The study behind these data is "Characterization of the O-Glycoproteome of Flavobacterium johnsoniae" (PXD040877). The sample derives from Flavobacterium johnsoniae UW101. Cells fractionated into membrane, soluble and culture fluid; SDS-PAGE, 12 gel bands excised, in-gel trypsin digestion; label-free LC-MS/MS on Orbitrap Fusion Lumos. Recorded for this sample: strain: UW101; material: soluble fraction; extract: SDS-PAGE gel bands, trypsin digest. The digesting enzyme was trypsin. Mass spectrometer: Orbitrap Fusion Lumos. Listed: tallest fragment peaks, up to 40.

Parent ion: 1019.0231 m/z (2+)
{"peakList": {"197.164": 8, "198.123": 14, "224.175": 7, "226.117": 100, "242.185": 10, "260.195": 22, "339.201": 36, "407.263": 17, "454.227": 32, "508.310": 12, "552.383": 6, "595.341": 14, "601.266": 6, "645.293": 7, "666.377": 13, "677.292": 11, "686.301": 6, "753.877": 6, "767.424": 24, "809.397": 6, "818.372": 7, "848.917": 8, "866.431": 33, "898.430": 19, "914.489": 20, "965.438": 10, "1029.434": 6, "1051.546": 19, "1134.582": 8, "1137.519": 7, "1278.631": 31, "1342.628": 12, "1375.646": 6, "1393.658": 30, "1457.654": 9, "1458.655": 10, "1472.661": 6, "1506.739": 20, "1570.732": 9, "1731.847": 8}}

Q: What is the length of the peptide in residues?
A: 18 residues long.

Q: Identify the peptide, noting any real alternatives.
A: KLPQIDGSM(ox)HFTASTFLK [0.99]

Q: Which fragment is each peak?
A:
mz,ion
224.175,b2-H2O
242.185,b2
260.195,y2
339.201,internal LPQ
407.263,y3
454.227,internal PQID
508.310,y4
595.341,y5
666.377,y6
767.424,y7
866.431,y16-CH4SO 2+
898.430,y16 2+
914.489,y8
1051.546,y9
1134.582,y10-CH4SO
1278.631,y12-CH4SO
1342.628,y12
1393.658,y13-CH4SO
1457.654,y13
1458.655,y13 isotope
1506.739,y14-CH4SO
1570.732,y14
1731.847,y16-CH4SO

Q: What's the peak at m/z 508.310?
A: m/z 508.310 represents y4, namely the last 4 residues (TFLK), charge 1+.

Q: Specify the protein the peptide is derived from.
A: Glycosyl hydrolase-like 10 domain-containing protein (Fjoh_4809, A5FAG6), residues 357 to 374.